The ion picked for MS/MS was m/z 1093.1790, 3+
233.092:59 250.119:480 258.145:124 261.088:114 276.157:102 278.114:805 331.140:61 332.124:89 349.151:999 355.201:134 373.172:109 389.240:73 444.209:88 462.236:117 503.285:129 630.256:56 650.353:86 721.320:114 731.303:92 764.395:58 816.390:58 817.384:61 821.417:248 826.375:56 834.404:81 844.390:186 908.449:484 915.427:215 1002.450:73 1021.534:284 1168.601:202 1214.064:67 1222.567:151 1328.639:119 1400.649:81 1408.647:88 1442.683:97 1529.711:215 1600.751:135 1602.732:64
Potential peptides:
  NYAIGSDIPEKC(+57.02)DTLASNC(+57.02)FLSGNFNIEK, probability 50%
  NYALGSDIPEKC(+57.02)DTLASNC(+57.02)FLSGNFNIEK, probability 50%
The sequence fits with Ile and with Leu.
Measured neutral mass: 3276.515 Da
Labelled peaks (first sequence):
y2: 276.157
y3: 389.240
y4: 503.285
y5: 650.353
y6: 764.395
y7: 821.417
y8: 908.449
y9: 1021.534
y10: 1168.601
y11: 1328.639
y12: 1442.683
y13: 1529.711
y14: 1600.751
y21(2+): 1222.567
y25(2+): 1408.647
b2: 278.114
b3: 349.151
b4: 462.236
b7: 721.320
b8: 834.404
y2-18: 258.145
y21-17(2+): 1214.064
b2-17: 261.088
b3-18: 331.140
b3-17: 332.124
b8-18: 816.390
a2: 250.119
internal-PEK: 355.201
internal-IGSD: 373.172
internal-PEKC(+57.02)D: 630.256
internal-PEKC(+57.02)DT: 731.303

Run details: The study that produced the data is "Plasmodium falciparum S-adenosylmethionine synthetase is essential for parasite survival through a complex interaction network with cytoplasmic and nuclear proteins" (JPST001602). Conditions of this sample: organism: Plasmodium falciparum; strain: NF54; extract: streptavidin pull-down of biotinylated proteins; method: nanoLC-MS/MS Orbitrap Exploris 480 DDA positive mode. The protein sample was treated with trypsin for digestion. Peptide fragmentation: HCD.